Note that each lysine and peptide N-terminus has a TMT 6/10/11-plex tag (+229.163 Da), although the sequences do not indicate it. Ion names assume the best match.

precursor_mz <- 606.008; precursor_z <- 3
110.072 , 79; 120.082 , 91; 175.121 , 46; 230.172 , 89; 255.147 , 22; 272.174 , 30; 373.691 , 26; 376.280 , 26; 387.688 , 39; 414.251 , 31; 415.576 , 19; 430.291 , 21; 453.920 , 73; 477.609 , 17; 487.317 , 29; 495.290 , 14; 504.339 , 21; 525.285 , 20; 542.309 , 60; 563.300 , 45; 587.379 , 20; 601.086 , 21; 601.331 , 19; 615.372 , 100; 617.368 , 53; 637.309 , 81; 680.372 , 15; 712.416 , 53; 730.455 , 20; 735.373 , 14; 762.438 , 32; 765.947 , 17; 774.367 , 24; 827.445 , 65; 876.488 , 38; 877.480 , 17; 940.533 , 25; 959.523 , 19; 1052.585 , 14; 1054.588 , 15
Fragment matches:
m/z 120.08: imm(F)
m/z 175.12: y(1)
m/z 230.17: tag ion
m/z 255.15: y(2)-NH3
m/z 272.17: y(2)
m/z 414.25: y(4)
m/z 430.29: b(2)
m/z 487.32: b(3)
m/z 525.29: y(5)-NH3
m/z 542.31: y(5)
m/z 587.38: a(4)
m/z 601.33: y(11) 2+
m/z 615.37: b(4)
m/z 712.42: y(7)
m/z 762.44: b(5)
m/z 827.45: y(8)
m/z 876.49: b(6)
m/z 940.53: y(9)
Best candidate: SLGQFNLDGIQAAPR
Confidence in the match: 0.99
Elemental formula: C77[13C]4H131N22[15N]O24
Calculated monoisotopic mass: 1814.9842 Da
Intensity explained: 54%
Neutral mass: 1815.002 Da
Stretches of unproven order: S1-L2, G9-I10

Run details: Protein digestion was performed with trypsin. Fragmentation was done with HCD.